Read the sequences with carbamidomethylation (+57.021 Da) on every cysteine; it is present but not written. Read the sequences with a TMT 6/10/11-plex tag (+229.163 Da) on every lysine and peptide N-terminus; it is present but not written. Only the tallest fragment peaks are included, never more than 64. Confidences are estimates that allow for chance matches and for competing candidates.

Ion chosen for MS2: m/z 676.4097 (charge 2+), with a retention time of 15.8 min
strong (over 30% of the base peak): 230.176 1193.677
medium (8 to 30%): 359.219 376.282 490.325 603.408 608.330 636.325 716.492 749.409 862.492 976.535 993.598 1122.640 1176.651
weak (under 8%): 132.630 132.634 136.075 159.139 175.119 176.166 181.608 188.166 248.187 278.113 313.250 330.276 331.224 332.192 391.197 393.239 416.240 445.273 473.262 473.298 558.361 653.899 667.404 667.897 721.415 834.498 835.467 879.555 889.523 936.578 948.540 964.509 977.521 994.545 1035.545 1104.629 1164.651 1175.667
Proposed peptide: EGGYLLNK [firm, 99%]
Modifications: only the fixed ones
Matched intensity: 47%
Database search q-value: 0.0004
Protein: Succinate dehydrogenase flavoprotein subunit (sdhA, P0AC43)
Taxon: Escherichia coli
Precursor neutral mass: 1350.805 Da
Peak identities:
- 376.282: y1
- 490.325: y2
- 603.408: y3
- 716.492: y4
- 879.555: y5
- 936.578: y6
- 993.598: y7
- 359.219: b1
- 416.240: b2
- 473.262: b3
- 636.325: b4
- 749.409: b5
- 862.492: b6
- 976.535: b7
- 473.298: y2-NH3
- 331.224: a1
- 445.273: a3
- 608.330: a4
- 721.415: a5
- 834.498: a6
- 948.540: a7
- 667.404: precursor-H2O^2
- 667.897: precursor-NH3^2
- 136.075: Imm-Y

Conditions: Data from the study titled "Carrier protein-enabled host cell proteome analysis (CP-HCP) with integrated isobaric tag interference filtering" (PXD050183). Source species: Escherichia coli. Proteins were proteolysed with trypsin. Mass spectrometer Orbitrap Fusion, fragmentation HCD.